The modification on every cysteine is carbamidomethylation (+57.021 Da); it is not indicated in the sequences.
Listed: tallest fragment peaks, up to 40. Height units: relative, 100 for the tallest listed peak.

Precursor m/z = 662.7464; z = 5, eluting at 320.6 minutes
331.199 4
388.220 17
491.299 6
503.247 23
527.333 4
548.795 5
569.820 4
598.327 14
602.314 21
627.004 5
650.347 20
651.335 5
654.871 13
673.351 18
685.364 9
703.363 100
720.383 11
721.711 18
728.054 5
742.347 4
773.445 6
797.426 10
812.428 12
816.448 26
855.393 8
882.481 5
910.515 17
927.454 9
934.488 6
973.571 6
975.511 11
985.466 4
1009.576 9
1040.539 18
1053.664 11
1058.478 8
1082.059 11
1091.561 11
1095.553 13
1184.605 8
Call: IVHDKFGIVEGLMTTVHAMTANQLTVDGPSK (0.99)
Mods: none
Theoretical neutral mass: 3308.6897 Da
Precursor error: +1.8 ppm
Intensity explained: 68%
Backbone bonds with an ion: 15 of 30
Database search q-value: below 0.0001
Labelled peaks:
- y3, 331.199
- y4, 388.220
- y5, 503.247
- y6, 602.314
- y7, 703.363
- y8, 816.448
- b7, 797.426
- b8, 910.515
- b9, 1009.576
- b10²⁺, 569.820
- b11²⁺, 598.327
- b12²⁺, 654.871
- b13²⁺, 720.383
- b18³⁺, 650.347
- b19²⁺, 1040.539
- y7-H2O, 685.364
- y18-NH3²⁺, 927.454
- b15-H2O²⁺, 812.428
- b20-H2O²⁺, 1082.059

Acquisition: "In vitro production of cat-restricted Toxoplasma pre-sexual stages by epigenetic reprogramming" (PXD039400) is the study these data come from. Organisms in this study: Homo sapiens and Toxoplasma gondii RH. Sample details: strain: RH AP2XII-1 mAID / AP2XI-2 mAID; material: infected human foreskin fibroblast cells; genotype: AP2XII-1 and AP2XI-2 conditional double knockdown (auxin-inducible degron); treatment: indole-3-acetic acid (AP2 depletion); time: 48 h; medium: DMEM with 10% fetal bovine serum. Digest: trypsin. Instrument | Q Exactive HF.